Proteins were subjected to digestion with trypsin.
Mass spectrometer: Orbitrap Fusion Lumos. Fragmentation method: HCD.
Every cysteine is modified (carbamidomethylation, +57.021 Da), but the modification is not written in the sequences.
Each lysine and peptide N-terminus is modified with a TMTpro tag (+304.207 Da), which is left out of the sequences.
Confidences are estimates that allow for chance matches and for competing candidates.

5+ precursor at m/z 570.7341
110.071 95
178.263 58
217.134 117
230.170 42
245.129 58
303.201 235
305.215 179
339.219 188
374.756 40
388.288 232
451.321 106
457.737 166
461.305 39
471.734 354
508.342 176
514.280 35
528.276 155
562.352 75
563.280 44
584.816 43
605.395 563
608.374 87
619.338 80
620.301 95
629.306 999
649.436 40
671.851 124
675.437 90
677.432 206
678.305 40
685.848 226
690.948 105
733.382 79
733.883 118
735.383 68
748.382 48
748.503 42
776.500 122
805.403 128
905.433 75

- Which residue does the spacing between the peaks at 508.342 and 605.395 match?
  Delta = 97.053; match: proline (P) (residue mass 97.053).

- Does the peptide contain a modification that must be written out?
  No modifications to list.

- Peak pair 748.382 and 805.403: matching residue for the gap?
  The gap is 57.021, which matches glycine (G), residue mass 57.021.

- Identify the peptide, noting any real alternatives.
    AQDEGHLSDIVPFKVPGK (0.99)

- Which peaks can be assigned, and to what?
  imm(H) 110.071, internal PF-CO 217.134, internal PF 245.129, y3++ 303.201, whole tag 305.215, y1 451.321, b6++ 471.734, y2 508.342, b7++ 528.276, b8-NH3++ 563.280, y3 605.395, b3 619.338, b9-H2O++ 620.301, b9++ 629.306, internal PFK 677.432, b10++ 685.848, y7++ 690.948, b11++ 735.383, b4 748.382, internal VPFK 776.500, b5 805.403

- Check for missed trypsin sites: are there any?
  Uncut after K14; total 1.

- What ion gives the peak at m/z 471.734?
  The peak at m/z 471.734 belongs to b6++, i.e. the first 6 residues (AQDEGH), charge 2+.

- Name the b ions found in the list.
  b3, b4, b5, b6, b7, b9, b10 and b11.

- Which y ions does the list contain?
  y1, y2, y3 and y7.